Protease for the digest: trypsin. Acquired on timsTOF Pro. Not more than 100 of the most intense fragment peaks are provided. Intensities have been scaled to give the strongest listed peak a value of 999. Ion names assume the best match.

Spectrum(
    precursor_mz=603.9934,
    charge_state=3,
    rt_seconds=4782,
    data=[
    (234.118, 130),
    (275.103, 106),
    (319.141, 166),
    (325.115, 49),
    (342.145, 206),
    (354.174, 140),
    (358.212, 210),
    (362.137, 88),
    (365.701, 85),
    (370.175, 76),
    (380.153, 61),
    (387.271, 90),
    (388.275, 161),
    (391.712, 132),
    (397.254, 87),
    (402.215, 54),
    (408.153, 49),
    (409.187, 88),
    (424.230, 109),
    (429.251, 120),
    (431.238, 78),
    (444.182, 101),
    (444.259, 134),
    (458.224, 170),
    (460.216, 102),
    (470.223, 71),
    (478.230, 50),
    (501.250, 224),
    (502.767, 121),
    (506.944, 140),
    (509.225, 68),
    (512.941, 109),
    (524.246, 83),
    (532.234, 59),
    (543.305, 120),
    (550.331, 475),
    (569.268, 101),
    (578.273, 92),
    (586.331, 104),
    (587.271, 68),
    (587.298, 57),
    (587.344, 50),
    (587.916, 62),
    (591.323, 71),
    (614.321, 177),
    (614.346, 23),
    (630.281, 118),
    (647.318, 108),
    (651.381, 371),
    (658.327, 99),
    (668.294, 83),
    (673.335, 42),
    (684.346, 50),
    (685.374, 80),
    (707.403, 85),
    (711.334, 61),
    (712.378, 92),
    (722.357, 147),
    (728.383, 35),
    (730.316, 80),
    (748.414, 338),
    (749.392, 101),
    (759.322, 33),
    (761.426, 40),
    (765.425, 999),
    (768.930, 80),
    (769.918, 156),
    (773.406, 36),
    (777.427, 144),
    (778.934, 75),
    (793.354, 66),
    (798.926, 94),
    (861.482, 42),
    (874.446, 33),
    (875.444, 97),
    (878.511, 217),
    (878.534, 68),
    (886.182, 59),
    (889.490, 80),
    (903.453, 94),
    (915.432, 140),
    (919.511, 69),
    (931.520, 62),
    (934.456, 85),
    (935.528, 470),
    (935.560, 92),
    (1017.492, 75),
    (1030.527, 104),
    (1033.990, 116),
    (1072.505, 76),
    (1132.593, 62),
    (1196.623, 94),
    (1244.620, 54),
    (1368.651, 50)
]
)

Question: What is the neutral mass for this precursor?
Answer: 1808.958 Da, which is the difference m/z − 1.00728 multiplied by 3.

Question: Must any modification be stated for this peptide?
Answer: No, none.

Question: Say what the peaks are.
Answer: 387.271 is y3; 550.331 is y4; 651.381 is y5; 765.425 is y6; 878.511 is y7; 935.528 is y8; 1196.623 is y10; 777.427 is y13++; 354.174 is b4; 501.250 is b5; 614.321 is b6; 728.383 is b7; 875.444 is b8; 748.414 is y6-NH3; 861.482 is y7-NH3; 431.238 is y7-NH3++; 711.334 is b7-NH3; 915.432 is b9-NH3; 586.331 is a6; 319.141 is internal NFG; 358.212 is internal PFL; 478.230 is internal NTYV

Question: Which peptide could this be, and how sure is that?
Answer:
  AANPFLNFGINTYVIR (99%)

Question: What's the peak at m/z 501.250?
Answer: m/z 501.250 corresponds to b5, i.e. the first 5 residues (AANPF), charge 1+.